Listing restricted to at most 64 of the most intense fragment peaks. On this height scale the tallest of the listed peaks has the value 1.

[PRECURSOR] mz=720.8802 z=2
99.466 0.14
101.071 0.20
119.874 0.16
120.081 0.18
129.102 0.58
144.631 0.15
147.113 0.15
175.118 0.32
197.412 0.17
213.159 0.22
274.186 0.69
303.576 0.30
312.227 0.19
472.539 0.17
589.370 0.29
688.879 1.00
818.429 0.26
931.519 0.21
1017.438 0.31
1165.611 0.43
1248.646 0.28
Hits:
- KM(ox)SFLNDLTVTR	0.90
Precursor mass error: +1.1 ppm
Explained intensity: 46%
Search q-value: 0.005
Species: Bos taurus
Neutral mass: 1439.746 Da
Order not shown by the fragments: K1-F4, N6-D7, L8-V10
Fragment ions: y1 (175.12), y5 (589.37), y7 (818.43), y8 (931.52), b10 (1165.61), b11-H2O (1248.65), precursor-CH4SO^2+ (688.88), immonium F (120.08)

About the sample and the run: The sample comes from Bos taurus. Conditions of this sample: strain: German Holstein; material: kidney cortex and medulla; medium: total mixed ration, 15% crude protein. The protein sample was treated with trypsin for digestion. The data come from Q Exactive HF.